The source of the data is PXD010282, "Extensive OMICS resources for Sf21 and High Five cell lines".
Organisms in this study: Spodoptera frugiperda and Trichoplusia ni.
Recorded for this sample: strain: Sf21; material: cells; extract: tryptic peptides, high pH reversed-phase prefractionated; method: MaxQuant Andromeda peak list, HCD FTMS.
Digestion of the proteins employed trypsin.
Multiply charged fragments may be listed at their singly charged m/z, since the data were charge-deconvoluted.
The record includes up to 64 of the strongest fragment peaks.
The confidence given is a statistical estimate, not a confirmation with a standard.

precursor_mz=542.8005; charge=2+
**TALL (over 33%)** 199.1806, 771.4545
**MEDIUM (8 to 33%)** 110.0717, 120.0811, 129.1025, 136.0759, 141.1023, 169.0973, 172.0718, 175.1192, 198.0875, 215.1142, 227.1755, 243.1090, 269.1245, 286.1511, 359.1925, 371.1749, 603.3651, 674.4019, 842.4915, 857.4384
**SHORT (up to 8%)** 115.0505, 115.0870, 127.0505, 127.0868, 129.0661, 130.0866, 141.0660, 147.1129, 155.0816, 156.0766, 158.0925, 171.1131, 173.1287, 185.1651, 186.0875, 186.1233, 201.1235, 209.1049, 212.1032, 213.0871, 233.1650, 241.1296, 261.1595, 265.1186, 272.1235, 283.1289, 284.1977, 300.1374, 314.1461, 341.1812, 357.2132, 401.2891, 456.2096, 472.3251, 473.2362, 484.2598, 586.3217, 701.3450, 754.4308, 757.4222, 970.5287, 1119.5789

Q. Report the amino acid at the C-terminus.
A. R (arginine).

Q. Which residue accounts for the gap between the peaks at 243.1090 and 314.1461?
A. They sit 71.0371 apart, and that matches alanine (A) (residue mass 71.0371).

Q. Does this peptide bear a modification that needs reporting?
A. Modifications to report: none.

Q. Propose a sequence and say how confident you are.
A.
  GGGAAPAMALIR	0.99

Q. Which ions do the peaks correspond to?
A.
ion	m/z
b2	115.0505
y1-NH3	158.0925
b3	172.0718
y1	175.1192
internal-GGA	186.0875
a4	215.1142
b4	243.1090
a5	286.1511
internal-PAM	300.1374
b5	314.1461
internal-APAM	371.1749
y3	401.2891
y4	472.3251
internal-PAMAL	484.2598
y5	603.3651
y6	674.4019
y7-NH3	754.4308
y7	771.4545
y8	842.4915

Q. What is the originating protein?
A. SFRICE_002064 (SFRICE_002064, A0A2H1WGD4, Spodoptera frugiperda), residues 327 to 338 (other genes whose proteins hold it: 1).